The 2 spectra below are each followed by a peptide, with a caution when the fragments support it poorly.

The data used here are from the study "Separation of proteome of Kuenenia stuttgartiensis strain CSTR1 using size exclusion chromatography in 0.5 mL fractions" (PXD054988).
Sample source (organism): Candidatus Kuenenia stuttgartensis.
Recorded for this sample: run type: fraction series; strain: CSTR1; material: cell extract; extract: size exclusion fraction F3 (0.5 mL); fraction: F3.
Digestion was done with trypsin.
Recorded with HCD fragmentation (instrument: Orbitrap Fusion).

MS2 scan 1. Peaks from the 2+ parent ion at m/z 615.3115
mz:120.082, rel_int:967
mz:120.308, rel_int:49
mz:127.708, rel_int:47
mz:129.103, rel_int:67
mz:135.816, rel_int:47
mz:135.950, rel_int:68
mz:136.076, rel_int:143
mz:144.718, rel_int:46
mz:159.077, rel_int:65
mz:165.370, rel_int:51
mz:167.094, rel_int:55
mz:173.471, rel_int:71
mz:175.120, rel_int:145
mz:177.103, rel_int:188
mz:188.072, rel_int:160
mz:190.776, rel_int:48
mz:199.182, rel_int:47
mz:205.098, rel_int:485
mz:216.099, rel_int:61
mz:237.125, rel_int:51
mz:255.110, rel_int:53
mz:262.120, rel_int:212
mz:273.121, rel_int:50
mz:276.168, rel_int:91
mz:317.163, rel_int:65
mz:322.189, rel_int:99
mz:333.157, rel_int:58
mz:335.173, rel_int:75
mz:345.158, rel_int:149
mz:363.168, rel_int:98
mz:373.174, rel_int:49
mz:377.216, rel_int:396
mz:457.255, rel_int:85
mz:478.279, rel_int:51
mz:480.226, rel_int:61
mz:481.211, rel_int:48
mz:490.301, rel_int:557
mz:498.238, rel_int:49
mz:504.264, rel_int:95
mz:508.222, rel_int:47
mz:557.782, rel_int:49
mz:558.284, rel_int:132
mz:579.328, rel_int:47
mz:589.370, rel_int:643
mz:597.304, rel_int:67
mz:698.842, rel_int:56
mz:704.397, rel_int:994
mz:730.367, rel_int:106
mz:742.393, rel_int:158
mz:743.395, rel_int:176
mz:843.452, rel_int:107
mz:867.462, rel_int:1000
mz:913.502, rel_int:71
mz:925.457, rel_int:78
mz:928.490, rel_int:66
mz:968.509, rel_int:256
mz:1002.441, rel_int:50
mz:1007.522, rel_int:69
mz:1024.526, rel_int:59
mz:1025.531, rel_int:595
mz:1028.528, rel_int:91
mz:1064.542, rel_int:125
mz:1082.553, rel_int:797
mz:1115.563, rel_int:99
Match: FGGTYDVITTR (0.99)
Molecular formula: C55H84N14O18
Theoretical neutral mass: 1228.6088 Da
Backbone bonds with an ion: 10 of 10
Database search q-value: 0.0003
From protein: Putative undeca heme containing cytochrome c protein (torC, Q1Q0V4)
Neutral mass: 1228.608 Da
Annotated peaks:
175.120  y(1)
276.168  y(2)
377.216  y(3)
490.301  y(4)
589.370  y(5)
704.397  y(6)
867.462  y(7)
968.509  y(8)
1025.531  y(9)
1082.553  y(10)
205.098  b(2)
262.120  b(3)
363.168  b(4)
1007.522  y(9)-H2O
504.264  y(9)-H2O++
1064.542  y(10)-H2O
345.158  b(4)-H2O
508.222  b(5)-H2O
177.103  a(2)
335.173  a(4)
159.077  int GT
216.099  int GGT
120.082  immonium F
136.076  immonium Y

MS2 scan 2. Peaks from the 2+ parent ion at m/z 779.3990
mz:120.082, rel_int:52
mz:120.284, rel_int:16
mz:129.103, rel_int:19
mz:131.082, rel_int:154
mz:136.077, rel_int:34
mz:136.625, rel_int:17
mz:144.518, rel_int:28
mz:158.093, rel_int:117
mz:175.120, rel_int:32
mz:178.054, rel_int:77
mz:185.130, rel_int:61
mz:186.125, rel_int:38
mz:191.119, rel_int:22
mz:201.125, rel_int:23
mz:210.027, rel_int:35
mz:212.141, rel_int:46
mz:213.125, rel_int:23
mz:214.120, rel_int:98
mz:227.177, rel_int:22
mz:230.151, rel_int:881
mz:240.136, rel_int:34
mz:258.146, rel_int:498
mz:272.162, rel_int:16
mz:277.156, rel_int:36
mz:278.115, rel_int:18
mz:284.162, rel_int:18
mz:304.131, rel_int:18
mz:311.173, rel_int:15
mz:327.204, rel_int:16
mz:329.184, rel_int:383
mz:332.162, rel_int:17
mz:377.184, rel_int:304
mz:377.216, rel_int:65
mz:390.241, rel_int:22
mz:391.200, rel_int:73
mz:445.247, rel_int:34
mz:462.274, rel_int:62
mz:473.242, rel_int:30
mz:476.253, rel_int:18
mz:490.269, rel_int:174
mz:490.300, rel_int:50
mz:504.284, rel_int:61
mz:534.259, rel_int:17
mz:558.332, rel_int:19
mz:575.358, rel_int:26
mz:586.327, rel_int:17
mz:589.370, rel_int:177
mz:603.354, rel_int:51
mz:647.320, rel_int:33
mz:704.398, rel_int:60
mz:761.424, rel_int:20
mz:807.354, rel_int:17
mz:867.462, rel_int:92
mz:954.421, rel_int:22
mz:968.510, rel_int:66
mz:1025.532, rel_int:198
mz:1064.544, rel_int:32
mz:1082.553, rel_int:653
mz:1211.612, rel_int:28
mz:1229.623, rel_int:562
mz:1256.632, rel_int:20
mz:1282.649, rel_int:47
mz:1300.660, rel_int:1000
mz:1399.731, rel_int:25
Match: (cam)-TVAFGGTYDVITTR (0.80)
Neutral mass: 1556.783 Da
Annotated peaks:
175.120  y(1)
377.216  y(3)
490.300  y(4)
589.370  y(5)
704.398  y(6)
867.462  y(7)
968.510  y(8)
1025.532  y(9)
1082.553  y(10)
1229.623  y(11)
1300.660  y(12)
1399.731  y(13)
258.146  b(2)
329.184  b(3)
476.253  b(4)
1282.649  b(12)
158.093  y(1)-NH3
1064.544  y(10)-H2O
1211.612  y(11)-H2O
240.136  b(2)-H2O
311.173  b(3)-H2O
131.082  a(1)
230.151  a(2)
120.082  immonium F
136.077  immonium Y